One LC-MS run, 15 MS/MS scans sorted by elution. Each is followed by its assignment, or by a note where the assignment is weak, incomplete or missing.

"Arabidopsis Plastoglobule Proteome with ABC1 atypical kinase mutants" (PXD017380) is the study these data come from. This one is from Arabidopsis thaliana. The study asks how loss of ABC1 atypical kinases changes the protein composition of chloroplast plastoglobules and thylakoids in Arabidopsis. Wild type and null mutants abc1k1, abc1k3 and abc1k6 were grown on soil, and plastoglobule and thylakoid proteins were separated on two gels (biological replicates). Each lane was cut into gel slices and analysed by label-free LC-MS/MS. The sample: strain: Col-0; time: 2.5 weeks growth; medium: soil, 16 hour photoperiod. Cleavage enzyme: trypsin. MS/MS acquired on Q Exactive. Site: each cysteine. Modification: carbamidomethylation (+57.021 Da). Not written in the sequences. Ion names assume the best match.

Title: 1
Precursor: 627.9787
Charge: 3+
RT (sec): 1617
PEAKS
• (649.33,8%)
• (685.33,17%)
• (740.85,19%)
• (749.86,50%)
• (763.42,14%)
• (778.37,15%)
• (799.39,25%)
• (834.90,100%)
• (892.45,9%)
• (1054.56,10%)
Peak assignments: 763.42 (y7+), 1054.56 (y9+), 685.33 (y12++), 749.86 (y13++), 799.39 (y14++), 834.90 (y15++), 740.85 (y13-H2O++)
Suggested sequence: NVAVEGEEM(+31.99)KTTESVVK, probability 0.35
Observed mass: 1880.914 Da

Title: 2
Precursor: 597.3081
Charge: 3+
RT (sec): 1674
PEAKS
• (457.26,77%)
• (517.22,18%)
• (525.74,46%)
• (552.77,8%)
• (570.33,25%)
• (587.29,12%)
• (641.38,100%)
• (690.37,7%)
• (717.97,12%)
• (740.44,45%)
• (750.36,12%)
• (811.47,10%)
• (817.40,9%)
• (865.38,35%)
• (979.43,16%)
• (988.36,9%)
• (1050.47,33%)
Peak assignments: 457.26 (y5+), 641.38 (y7+), 740.44 (y8+), 587.29 (b7+), 750.36 (b8+), 865.38 (b9+), 979.43 (b10+), 1050.47 (b11+), 525.74 (b11++), 517.22 (b11-NH3++)
Suggested sequence: GR(+14.02)GGSTGYDNAVALPAGGR, probability 0.35
Observed mass: 1788.902 Da

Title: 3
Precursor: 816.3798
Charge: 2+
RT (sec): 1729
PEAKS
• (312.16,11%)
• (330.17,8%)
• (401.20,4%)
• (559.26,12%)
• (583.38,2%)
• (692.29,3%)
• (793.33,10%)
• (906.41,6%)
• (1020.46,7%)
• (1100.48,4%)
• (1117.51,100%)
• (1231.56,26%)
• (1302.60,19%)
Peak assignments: 692.29 (y5+), 793.33 (y6+), 906.41 (y7+), 1020.46 (y8+), 1117.51 (y9+), 559.26 (y9++), 1231.56 (y10+), 1302.60 (y11+), 330.17 (b3+), 1100.48 (y9-NH3+), 312.16 (b3-H2O+)
Suggested sequence: DTIANPNLTNCENR, probability 0.90
Mods: only the fixed ones | Observed mass: 1630.745 Da | Order not shown by the fragments: D1-I3, N10-R14

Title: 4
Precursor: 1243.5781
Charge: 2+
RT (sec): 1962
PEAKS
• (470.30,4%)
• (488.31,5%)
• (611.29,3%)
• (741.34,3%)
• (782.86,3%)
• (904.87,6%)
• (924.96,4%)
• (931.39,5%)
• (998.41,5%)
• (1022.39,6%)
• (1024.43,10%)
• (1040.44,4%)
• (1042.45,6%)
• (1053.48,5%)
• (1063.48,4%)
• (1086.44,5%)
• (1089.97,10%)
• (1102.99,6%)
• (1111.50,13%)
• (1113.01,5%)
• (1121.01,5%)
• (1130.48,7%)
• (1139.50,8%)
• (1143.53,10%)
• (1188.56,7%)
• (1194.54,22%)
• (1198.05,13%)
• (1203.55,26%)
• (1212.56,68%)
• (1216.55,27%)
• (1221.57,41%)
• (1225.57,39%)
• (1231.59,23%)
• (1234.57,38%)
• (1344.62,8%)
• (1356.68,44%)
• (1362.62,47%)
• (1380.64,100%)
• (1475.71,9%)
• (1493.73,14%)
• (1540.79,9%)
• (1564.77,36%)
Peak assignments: 488.31 (y4+), 1212.56 (y11+), 1380.64 (y13+), 1493.73 (y14+), 1564.77 (y15+), 924.96 (y18++), 1121.01 (b23++), 470.30 (y4-H2O+), 1194.54 (y11-H2O+), 1362.62 (y13-H2O+), 1475.71 (y14-H2O+), 1234.57 (parent-H2O++)
Suggested sequence: GGSTGYDNAVALPAGGRGDEEELVK plus an aluminium ion in place of three protons (+23.958 Da), site not determined, probability 0.40
Observed mass: 2485.142 Da

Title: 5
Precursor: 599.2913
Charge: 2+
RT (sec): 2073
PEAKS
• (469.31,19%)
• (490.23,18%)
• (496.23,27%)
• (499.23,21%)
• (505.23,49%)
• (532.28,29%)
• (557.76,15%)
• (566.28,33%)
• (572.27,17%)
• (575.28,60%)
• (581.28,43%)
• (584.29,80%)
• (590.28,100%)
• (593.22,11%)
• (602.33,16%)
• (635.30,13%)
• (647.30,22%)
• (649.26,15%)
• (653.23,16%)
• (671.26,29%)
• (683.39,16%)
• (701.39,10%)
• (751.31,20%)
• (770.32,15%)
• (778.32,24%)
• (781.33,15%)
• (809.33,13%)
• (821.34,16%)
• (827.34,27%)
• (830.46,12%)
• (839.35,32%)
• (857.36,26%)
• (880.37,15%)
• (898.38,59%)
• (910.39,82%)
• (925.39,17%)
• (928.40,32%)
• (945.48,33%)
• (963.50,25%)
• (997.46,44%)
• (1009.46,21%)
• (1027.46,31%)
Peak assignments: 532.28 (y4+), 671.26 (y5+), 770.32 (y6+), 857.36 (y7+), 928.40 (y8+), 1027.46 (y9+), 781.33 (b8+), 839.35 (y7-H2O+), 910.39 (y8-H2O+), 1009.46 (y9-H2O+), 505.23 (y9-H2O++), 590.28 (parent-H2O++)
Suggested sequence: GLVASVDDLER with an aluminium ion in place of three protons (+23.958 Da); the site is not settled, probability 0.90
Observed mass: 1196.568 Da

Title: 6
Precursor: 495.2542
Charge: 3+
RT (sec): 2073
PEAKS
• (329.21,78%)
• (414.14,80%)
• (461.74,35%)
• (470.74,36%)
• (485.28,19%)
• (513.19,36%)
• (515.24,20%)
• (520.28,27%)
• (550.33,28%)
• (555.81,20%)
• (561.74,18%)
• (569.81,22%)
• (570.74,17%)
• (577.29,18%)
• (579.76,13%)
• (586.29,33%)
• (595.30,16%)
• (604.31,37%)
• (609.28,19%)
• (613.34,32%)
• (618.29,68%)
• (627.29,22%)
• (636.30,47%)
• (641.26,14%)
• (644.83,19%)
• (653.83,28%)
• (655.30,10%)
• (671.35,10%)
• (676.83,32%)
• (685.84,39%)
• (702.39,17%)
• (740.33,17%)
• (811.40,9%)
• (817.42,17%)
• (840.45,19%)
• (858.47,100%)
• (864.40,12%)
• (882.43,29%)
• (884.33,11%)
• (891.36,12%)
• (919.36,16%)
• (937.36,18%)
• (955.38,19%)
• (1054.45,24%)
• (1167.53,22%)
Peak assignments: 655.30 (y6+), 811.40 (y8+), 882.43 (y9+), 515.24 (y10++), 579.76 (y11++), 636.30 (y12++), 685.84 (y13++), 1167.53 (b11+), 485.28 (y5-NH3+), 570.74 (y11-H2O++), 627.29 (y12-H2O++), 676.83 (y13-H2O++)
Suggested sequence: IVLEM(+15.99)AGVENALGK plus an aluminium ion in place of three protons (+23.958 Da), site not determined, probability 0.90
Observed mass: 1482.741 Da

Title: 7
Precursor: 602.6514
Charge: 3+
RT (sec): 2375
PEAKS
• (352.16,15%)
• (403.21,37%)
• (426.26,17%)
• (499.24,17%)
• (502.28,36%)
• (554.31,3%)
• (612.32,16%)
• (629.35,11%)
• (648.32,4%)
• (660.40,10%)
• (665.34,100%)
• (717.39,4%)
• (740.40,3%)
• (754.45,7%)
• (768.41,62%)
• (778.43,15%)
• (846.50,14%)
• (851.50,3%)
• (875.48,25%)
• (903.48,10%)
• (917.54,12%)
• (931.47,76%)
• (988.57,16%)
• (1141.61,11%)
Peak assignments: 403.21 (y4+), 502.28 (y5+), 665.34 (y6+), 778.43 (y7+), 875.48 (y8+), 352.16 (b3+), 499.24 (b4+), 612.32 (b5+), 768.41 (b6+), 931.47 (b7+), 1141.61 (b9+), 648.32 (y6-NH3+), 903.48 (parent++), 554.31 (internal HFLK(+27.99))
Suggested sequence: DVHFLK(+27.99)YPIYVGGNR, probability 0.90
Mods: formylation on K6 | Observed mass: 1804.932 Da | Order not shown by the fragments: D1-H3, G12-R15

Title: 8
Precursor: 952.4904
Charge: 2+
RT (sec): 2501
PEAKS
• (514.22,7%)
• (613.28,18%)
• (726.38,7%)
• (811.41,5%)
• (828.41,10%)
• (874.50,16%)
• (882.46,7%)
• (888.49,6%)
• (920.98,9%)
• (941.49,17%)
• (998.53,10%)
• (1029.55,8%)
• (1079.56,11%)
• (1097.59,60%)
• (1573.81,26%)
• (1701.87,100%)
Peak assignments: 828.41 (b8+), 941.49 (b9+), 998.53 (b10+), 1097.59 (b11+), 1573.81 (b15+), 1701.87 (b16+), 1079.56 (b11-H2O+), 613.28 (internal PETGEV)
Suggested sequence: SKPETGEVIGVFESLQPS, probability 0.90
Mods: none | Observed mass: 1902.966 Da | Order not shown by the fragments: S1-V8, F12-L15, P17-S18

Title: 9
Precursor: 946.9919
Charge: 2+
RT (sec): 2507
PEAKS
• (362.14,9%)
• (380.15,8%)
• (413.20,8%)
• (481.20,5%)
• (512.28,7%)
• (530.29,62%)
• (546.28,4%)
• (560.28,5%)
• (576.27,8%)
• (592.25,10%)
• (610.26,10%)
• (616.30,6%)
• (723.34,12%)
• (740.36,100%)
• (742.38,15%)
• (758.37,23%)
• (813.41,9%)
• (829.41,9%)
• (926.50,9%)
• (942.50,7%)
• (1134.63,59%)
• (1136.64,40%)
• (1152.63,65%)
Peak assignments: 530.29 (y5+), 758.37 (y7+), 829.41 (y8+), 942.50 (y9+), 1152.63 (y11+), 380.15 (b3+), 512.28 (y5-H2O+), 740.36 (y7-H2O+), 1134.63 (y11-H2O+), 362.14 (b3-H2O+), 576.27 (b5-H2O+), 723.34 (b6-H2O+)
Suggested sequence: YSEITFPILAP(+15.99)DPATNK, probability 0.20; else YSEITFP(+15.99)ILAPDPATNK, probability 0.15
Localization is not certain.
Observed mass: 1891.969 Da

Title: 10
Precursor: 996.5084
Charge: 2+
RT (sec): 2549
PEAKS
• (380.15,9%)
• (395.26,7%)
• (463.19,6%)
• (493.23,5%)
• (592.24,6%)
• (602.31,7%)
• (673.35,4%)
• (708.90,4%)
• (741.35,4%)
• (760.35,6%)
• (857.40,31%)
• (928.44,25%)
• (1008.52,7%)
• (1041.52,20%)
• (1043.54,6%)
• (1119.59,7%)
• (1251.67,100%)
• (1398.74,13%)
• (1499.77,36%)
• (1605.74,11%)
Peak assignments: 760.35 (y7+), 857.40 (y8+), 928.44 (y9+), 1041.52 (y10+), 1251.67 (y12+), 1398.74 (y13+), 1499.77 (y14+), 380.15 (b3+), 493.23 (b4+), 741.35 (b6+), 395.26 (internal PILA)
Suggested sequence: YSEITFPILAPDPATNKD, probability 0.90
Mods: none | Observed mass: 1991.002 Da | Order not shown by the fragments: Y1-E3, P7-I8, D12-D18

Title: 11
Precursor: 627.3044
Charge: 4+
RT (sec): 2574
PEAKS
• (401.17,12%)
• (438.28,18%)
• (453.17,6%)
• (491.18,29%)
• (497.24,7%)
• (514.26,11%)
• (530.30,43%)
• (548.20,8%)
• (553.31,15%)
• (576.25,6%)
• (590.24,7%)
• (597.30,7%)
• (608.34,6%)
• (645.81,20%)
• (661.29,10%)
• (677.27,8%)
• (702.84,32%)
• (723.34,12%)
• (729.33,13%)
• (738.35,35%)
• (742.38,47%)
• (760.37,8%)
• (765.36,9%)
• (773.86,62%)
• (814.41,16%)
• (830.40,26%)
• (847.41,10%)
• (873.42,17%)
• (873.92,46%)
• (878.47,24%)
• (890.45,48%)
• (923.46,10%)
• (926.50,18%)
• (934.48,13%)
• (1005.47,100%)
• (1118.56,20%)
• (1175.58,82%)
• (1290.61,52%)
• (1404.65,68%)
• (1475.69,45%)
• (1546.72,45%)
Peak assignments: 438.28 (y3+), 553.31 (y4+), 890.45 (y6+), 1005.47 (y7+), 1118.56 (y8+), 1175.58 (y9+), 1290.61 (y10+), 645.81 (y10++), 1404.65 (y11+), 702.84 (y11++), 1475.69 (y12+), 738.35 (y12++), 1546.72 (y13+), 773.86 (y13++), 830.40 (y14++), 873.92 (y15++), 923.46 (y16++), 401.17 (b4+), 514.26 (b5+), 661.29 (b6+), 760.37 (b7+), 847.41 (b8+), 873.42 (y6-NH3+), 729.33 (y12-H2O++), 765.36 (y13-NH3++), 491.18 (internal DDIM(+15.99))
Suggested sequence: GIDDIM(+15.99)VSLAANDGIDW(+3.99)FDYKK, probability 0.85
Mods: oxidation on M6 and oxidation to kynurenine on W17 | Observed mass: 2505.188 Da | Order not shown by the fragments: G1-D4, W17-F18, Y20-K22

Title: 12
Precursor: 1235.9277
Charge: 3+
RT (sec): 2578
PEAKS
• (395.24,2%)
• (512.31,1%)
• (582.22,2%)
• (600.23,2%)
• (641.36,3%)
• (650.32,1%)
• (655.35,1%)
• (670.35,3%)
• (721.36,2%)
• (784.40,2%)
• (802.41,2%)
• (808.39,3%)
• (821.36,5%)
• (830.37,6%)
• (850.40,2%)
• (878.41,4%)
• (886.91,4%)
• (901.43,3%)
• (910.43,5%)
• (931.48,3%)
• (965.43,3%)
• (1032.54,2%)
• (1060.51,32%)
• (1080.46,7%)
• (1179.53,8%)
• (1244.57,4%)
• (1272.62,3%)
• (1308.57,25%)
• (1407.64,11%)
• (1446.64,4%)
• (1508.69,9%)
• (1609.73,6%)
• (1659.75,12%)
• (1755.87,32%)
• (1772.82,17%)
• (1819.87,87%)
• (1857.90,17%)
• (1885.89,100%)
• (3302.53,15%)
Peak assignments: 650.32 (y5+), 721.36 (y6+), 850.40 (y7+), 965.43 (y8+), 1080.46 (y9+), 1179.53 (y10+), 1308.57 (y11+), 1407.64 (y12+), 1508.69 (y13+), 1609.73 (y14+), 1819.87 (y16+), 910.43 (y16++), 670.35 (b6+), 784.40 (b7+), 1060.51 (b9+), 830.37 (b15++), 1772.82 (b16+), 886.91 (b16++), 1885.89 (b17+), 1244.57 (y11-CH4SO+), 1755.87 (y16-CH4SO+), 901.43 (y16-H2O++), 3302.53 (y30-H2O+), 821.36 (b15-H2O++), 1857.90 (a17+), 600.23 (internal PDNGSE)
Suggested sequence: LRDEGVNFEPDNGSELLPLTTVEVDDEAM(+15.99)ELNK at M+1, probability 0.99
Mods: oxidation on M29 | Observed mass: 3704.761 Da (M+1 peak) | Order not shown by the fragments: L1-V6, F8-E9, P10-E15, P18-L19, M29-K33

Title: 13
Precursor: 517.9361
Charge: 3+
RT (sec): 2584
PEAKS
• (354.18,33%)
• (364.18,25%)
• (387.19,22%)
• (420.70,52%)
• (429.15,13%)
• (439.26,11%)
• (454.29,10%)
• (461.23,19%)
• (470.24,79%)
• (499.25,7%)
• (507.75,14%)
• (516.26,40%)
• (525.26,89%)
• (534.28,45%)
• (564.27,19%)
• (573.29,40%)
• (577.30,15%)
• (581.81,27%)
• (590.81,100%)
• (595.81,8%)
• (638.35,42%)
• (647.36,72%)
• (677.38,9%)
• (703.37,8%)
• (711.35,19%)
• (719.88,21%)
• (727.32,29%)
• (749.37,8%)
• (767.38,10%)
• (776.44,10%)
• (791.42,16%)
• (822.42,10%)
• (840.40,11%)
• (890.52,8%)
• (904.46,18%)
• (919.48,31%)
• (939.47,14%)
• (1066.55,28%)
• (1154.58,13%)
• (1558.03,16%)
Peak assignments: 429.15 (y3+), 727.32 (y6+), 840.40 (y7+), 420.70 (y7++), 939.47 (y8+), 470.24 (y8++), 534.28 (y9++), 590.81 (y10++), 647.36 (y11++), 461.23 (y8-H2O++), 525.26 (y9-H2O++), 581.81 (y10-H2O++), 638.35 (y11-H2O++), 703.37 (y12-NH3++)
Suggested sequence: EELLQVLGLQEEK + an aluminium ion in place of three protons (+23.958 Da) (site open), probability 0.90
Observed mass: 1550.786 Da

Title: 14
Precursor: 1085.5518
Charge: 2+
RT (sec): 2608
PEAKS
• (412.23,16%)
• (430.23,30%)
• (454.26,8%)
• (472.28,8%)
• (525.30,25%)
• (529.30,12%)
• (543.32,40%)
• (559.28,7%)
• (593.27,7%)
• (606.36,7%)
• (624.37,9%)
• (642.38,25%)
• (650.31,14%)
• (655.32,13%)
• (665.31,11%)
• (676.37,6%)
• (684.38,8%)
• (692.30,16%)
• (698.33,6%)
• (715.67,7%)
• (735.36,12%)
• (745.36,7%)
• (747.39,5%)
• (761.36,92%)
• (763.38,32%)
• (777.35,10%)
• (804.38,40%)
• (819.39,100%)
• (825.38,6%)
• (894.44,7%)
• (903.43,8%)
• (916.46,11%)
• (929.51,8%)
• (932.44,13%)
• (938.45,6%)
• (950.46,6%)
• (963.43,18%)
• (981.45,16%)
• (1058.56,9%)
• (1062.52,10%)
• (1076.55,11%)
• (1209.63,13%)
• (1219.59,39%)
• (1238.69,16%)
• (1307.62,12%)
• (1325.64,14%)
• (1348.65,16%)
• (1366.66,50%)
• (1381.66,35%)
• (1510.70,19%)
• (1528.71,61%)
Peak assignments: 763.38 (y7+), 981.45 (y8+), 1381.66 (y12+), 1528.71 (y13+), 472.28 (b5+), 543.32 (b6+), 642.38 (b7+), 1076.55 (b11+), 745.36 (y7-H2O+), 963.43 (y8-H2O+), 1510.70 (y13-H2O+), 454.26 (b5-H2O+), 525.30 (b6-H2O+), 624.37 (b7-H2O+), 929.51 (b10-H2O+), 1058.56 (b11-H2O+)
Suggested sequence: VIATSAVFGTEIW(+31.99)PAAEYGR, probability 0.40
Observed mass: 2169.089 Da

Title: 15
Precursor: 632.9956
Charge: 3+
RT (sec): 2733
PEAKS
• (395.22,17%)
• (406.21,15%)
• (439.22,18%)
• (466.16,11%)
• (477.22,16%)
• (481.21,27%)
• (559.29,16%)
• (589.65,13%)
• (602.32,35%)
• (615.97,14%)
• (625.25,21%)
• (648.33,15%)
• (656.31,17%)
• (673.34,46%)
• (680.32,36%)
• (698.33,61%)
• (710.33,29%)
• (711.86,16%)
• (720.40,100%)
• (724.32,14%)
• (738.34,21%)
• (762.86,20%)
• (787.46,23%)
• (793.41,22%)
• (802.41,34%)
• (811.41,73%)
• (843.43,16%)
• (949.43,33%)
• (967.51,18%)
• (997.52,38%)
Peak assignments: 698.33 (y6+), 811.41 (y7+), 406.21 (y7++), 997.52 (y9+), 648.33 (y12++), 843.43 (y15++), 439.22 (b4+), 673.34 (b6+), 680.32 (y6-H2O+), 793.41 (y7-H2O+), 656.31 (b6-NH3+), 559.29 (internal PLNYA)
Suggested sequence: NPLNYAQVSVLADDILK with an aluminium ion in place of three protons (+23.958 Da); the site is not settled, probability 0.40
Observed mass: 1895.965 Da